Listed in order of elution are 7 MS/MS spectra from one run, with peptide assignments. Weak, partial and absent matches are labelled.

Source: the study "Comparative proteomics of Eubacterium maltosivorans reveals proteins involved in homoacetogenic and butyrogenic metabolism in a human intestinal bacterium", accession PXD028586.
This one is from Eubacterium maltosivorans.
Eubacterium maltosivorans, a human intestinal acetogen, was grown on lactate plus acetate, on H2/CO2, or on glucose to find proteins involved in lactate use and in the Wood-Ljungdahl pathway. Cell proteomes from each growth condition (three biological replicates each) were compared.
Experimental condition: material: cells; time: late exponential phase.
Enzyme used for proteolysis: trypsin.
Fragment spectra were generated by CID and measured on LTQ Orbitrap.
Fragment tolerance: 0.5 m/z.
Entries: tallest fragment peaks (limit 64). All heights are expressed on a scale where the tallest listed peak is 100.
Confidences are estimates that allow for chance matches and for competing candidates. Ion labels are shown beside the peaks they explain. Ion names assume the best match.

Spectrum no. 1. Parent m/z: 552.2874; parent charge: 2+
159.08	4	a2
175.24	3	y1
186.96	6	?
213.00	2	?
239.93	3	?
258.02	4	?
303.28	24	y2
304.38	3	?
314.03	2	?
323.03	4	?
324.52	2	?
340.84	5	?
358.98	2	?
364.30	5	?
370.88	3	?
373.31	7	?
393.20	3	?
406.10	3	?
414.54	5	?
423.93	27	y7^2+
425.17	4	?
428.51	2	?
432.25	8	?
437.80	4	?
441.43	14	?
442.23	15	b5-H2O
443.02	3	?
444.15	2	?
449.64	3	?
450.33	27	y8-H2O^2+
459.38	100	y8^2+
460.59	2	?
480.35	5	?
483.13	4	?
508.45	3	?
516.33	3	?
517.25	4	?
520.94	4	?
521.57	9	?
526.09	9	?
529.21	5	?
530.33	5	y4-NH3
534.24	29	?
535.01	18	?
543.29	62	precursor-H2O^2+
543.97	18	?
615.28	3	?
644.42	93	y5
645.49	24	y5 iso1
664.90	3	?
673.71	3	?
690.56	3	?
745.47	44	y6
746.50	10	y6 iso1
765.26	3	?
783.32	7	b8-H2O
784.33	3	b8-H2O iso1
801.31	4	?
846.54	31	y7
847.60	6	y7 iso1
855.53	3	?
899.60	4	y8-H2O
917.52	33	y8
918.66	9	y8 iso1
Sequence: SVATTPDEKR
Match probability: 99%
Also possible: none in contention
Explained intensity: 69%
Bond coverage: 6 of 9
Order not shown by the fragments: S1-V2, P6-E8

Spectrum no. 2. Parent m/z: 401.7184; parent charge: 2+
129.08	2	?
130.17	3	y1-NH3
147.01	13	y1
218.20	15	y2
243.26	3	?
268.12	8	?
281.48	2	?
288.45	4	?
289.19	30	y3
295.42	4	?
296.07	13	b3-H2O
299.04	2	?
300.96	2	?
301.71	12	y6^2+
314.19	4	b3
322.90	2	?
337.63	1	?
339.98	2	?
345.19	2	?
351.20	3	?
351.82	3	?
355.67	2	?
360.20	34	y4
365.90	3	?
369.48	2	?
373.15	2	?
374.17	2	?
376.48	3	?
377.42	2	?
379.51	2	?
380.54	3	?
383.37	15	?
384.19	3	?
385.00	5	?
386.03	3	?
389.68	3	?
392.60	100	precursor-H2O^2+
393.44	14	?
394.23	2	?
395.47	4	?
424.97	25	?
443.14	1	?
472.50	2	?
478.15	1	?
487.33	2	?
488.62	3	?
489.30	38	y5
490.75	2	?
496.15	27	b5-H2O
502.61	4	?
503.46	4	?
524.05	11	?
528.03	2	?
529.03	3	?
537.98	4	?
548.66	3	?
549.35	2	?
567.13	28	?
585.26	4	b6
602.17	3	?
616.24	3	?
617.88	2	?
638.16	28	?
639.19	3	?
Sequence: EAIEAAAK
Match probability: 99%
Also possible: none in contention
Explained intensity: 55%
Bond coverage: 6 of 7
Order not shown by the fragments: E1-A2

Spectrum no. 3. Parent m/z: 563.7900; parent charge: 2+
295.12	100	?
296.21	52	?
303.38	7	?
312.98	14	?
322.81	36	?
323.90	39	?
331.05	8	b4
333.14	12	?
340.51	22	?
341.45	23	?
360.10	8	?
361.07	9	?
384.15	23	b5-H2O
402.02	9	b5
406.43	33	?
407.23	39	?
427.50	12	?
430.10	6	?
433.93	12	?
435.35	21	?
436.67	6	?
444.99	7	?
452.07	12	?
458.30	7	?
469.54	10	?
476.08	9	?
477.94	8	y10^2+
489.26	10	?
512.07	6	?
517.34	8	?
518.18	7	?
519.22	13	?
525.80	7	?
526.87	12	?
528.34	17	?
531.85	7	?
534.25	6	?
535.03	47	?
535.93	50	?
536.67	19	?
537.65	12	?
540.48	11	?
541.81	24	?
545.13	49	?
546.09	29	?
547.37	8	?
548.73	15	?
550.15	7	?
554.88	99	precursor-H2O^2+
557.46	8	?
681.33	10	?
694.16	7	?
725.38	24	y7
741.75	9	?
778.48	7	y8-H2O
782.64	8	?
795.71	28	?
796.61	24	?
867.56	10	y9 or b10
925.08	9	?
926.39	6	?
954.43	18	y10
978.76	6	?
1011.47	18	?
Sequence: TASAAGGTYSLK
Match probability: 90%
Also possible: none in contention
Explained intensity: 17%
Bond coverage: 3 of 11
Order not shown by the fragments: T1-A2, S3-A4, G6-K12

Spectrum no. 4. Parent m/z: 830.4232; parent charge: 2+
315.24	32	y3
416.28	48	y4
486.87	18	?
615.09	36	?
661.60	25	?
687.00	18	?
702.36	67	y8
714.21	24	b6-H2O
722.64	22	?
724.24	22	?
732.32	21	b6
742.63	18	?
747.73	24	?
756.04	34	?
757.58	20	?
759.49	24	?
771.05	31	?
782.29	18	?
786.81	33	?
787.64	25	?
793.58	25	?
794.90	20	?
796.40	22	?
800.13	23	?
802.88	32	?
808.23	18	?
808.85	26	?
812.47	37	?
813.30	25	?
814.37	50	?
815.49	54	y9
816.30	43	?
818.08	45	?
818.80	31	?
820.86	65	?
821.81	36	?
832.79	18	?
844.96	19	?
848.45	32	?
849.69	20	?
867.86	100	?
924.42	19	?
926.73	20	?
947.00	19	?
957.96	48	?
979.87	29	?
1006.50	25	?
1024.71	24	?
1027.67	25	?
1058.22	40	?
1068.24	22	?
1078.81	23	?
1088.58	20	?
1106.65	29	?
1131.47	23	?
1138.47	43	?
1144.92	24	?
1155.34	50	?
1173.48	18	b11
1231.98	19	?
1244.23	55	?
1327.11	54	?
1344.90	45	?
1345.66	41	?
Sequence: EALC(pam)DELLSGAATPAK
Match probability: 90%
Also possible: none in contention
Explained intensity: 13%
Bond coverage: 6 of 15
Order not shown by the fragments: E1-E6, S9-A11, P14-K16

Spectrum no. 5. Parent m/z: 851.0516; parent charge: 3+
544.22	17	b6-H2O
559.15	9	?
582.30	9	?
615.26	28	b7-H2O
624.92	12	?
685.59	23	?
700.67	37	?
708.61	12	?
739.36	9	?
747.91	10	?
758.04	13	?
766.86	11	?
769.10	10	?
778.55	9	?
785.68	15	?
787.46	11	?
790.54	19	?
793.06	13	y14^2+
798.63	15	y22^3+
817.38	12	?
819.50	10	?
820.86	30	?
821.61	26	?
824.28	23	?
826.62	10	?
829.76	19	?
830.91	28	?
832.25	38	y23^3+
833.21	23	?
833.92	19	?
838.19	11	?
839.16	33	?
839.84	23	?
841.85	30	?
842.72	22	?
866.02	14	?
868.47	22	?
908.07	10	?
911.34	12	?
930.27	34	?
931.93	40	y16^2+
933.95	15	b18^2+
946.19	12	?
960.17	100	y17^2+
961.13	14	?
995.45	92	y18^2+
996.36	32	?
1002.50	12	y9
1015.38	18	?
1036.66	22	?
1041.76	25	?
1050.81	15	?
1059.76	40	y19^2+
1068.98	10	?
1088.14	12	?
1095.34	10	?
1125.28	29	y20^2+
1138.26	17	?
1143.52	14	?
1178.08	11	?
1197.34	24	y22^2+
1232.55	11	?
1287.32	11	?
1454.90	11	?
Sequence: GTSGMQAGNYEMNHAMSVPDIVNK
Match probability: 90%
Also possible: none in contention
Explained intensity: 35%
Bond coverage: 10 of 23
Order not shown by the fragments: S3-G4, N9-Y10, E11-A15, M16-V18, P19-K24

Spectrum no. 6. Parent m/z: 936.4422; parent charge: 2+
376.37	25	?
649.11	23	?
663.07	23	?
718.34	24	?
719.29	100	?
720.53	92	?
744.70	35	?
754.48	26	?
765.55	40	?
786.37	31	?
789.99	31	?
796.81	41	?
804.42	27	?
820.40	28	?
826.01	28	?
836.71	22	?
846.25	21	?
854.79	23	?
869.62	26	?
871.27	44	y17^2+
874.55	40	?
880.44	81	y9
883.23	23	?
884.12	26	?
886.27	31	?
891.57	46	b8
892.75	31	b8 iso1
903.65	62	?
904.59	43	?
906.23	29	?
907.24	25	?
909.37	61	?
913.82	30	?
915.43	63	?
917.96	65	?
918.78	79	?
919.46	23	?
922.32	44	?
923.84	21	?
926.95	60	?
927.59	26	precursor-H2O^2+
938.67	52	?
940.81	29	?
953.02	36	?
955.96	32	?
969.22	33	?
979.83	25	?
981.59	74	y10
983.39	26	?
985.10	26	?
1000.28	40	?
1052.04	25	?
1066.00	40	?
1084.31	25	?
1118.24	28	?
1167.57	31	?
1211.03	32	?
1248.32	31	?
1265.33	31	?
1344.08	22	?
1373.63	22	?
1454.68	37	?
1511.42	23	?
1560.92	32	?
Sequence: MIFMTGPLTGTAASC(pam)SGR
Match probability: 60%
Also possible: none in contention

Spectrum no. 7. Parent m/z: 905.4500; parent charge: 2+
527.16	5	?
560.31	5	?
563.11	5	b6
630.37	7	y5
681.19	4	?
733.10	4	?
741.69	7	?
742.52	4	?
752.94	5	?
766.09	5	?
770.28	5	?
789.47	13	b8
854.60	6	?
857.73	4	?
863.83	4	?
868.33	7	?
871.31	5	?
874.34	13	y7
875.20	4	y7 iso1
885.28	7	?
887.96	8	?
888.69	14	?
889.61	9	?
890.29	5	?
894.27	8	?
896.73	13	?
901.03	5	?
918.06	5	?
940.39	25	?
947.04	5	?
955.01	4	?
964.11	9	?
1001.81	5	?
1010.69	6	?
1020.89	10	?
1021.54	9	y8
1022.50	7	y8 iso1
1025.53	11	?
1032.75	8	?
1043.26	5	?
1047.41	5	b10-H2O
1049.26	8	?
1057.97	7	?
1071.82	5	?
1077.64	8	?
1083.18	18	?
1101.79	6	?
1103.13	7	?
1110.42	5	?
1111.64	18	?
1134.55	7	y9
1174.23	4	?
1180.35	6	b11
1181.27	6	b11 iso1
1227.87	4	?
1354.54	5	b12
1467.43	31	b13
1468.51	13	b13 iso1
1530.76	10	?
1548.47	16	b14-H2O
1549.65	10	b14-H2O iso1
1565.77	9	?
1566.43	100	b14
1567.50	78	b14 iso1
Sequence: GSSTTELIFEDC(pam)IVPK
Match probability: 99%
Also possible: none in contention
Explained intensity: 50%
Bond coverage: 8 of 15
Order not shown by the fragments: G1-E6, E10-D11, P15-K16